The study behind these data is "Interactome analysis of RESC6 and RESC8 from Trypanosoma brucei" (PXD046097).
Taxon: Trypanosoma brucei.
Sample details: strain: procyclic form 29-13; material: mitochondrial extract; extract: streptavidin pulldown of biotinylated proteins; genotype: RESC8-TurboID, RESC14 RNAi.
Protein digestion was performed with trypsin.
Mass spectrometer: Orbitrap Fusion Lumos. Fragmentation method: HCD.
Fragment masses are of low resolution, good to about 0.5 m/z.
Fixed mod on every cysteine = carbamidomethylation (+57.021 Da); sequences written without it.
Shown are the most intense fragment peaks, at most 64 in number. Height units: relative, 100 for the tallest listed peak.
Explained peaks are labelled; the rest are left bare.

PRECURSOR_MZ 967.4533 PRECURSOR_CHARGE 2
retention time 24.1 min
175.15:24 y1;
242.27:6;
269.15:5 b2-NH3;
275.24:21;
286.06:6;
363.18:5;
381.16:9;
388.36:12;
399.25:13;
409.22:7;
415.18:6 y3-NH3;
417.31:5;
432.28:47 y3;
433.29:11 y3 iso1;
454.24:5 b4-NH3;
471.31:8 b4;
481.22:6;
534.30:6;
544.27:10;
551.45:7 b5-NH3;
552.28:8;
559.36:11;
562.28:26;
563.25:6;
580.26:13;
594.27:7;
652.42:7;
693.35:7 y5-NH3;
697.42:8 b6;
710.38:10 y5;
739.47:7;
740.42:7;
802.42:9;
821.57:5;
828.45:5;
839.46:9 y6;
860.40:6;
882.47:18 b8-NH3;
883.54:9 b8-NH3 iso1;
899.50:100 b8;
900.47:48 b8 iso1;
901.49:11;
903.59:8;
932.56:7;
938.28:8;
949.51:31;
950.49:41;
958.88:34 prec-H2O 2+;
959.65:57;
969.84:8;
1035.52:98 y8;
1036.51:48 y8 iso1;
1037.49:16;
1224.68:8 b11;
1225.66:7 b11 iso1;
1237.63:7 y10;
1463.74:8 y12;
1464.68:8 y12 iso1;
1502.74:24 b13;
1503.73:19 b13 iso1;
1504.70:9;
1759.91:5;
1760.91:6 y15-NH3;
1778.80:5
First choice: REGKPESDPVEYDQER
Confidence in the match: very strong, 99%
PTMs: none
Formula: C80H124N24O32
Theoretical neutral mass: 1932.8813 Da
Protein: NADH dehydrogenase [ubiquinone] 1 alpha subcomplex assembly factor 3 (Tb11.01.1500, Q383V4)
Taxon: Trypanosoma brucei
Residues whose order the peaks leave open: R1-K4, P5-E6, S7-D8, P9-V10, Y12-D13, Q14-E15